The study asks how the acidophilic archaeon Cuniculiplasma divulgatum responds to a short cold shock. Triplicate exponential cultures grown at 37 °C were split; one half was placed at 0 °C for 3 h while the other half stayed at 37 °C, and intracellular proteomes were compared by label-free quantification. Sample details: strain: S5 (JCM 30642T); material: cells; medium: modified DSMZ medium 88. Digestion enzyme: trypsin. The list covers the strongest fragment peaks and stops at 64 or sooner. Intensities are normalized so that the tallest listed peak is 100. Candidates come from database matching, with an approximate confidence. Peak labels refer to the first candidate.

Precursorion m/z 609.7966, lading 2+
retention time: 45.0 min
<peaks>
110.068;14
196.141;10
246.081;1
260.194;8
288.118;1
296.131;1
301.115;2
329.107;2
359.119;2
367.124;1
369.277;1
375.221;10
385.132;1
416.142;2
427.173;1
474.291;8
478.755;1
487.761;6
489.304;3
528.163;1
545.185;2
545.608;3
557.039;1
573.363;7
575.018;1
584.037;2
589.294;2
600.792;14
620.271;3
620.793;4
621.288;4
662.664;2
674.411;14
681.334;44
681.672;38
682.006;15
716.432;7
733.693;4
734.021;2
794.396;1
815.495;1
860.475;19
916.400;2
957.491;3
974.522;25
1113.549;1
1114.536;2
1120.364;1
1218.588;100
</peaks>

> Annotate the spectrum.
m/z 260.19: y2+
m/z 375.22: y3+
m/z 474.29: y4+
m/z 573.36: y5+
m/z 674.41: y6+
m/z 860.48: y8+
m/z 974.52: y9+
m/z 487.76: y9++
m/z 359.12: b3+
m/z 416.14: b4+
m/z 545.19: b5+
m/z 957.49: y9-NH3+
m/z 478.76: y9-H2O++
m/z 528.16: b5-NH3+
m/z 600.79: p-H2O++
m/z 1218.59: p+
m/z 288.12: internal-GET
m/z 301.12: internal-ENG

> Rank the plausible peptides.
DENGETVVDLK (confidence 99%)

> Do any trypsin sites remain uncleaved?
No site was missed.

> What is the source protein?
50S ribosomal protein L15 (CPM_1547, A0A1N5VXA4), residues 88 to 98.